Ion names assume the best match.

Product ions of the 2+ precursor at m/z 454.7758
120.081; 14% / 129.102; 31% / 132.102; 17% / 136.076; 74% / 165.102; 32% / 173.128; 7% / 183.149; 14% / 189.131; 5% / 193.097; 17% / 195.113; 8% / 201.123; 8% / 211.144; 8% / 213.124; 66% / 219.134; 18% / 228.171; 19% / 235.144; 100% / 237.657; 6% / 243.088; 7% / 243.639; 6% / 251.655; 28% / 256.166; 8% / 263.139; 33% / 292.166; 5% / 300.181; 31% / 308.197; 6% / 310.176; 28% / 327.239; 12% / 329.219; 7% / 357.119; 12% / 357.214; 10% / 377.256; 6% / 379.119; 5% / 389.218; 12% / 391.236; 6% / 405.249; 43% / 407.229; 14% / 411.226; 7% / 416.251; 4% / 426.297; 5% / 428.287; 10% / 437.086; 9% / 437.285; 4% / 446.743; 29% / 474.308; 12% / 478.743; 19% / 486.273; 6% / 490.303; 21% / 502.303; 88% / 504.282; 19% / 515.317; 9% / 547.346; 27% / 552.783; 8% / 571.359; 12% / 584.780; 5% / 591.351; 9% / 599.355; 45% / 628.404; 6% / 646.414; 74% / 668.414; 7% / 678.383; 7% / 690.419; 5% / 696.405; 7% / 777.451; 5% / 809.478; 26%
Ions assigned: y1 +I = 132.10, y2 +S = 219.13, y5 +KVT = 547.35, y6 +V = 646.41, y7 +Y = 809.48, b2 +VY = 263.14, b4 +VK = 490.30, b6 +VT = 690.42, b7 +S = 777.45, y2-H2O = 201.12, y6-H2O = 628.40, b5-H2O = 571.36, a2 = 235.14, internal-VKV = 327.24, internal-KVT = 329.22, internal-YVK = 391.24, internal-KVTS = 416.25, internal-VKVT = 428.29, immonium Y = 136.08
What it could be: {"VYVKVTSI": 0.99}
Mods: none
Formula: C43H73N9O12
Theoretical neutral mass: 907.5379 Da
Share of listed intensity explained: 38%
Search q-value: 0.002

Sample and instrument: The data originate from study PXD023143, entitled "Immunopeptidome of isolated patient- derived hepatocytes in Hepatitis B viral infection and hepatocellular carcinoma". Source species: Homo sapiens. Conditions of this sample: extract: HLA-I bound peptides (immunoprecipitation). No enzymatic digestion preceded the measurement of these peptides. Acquisition: HCD on Orbitrap Fusion Lumos.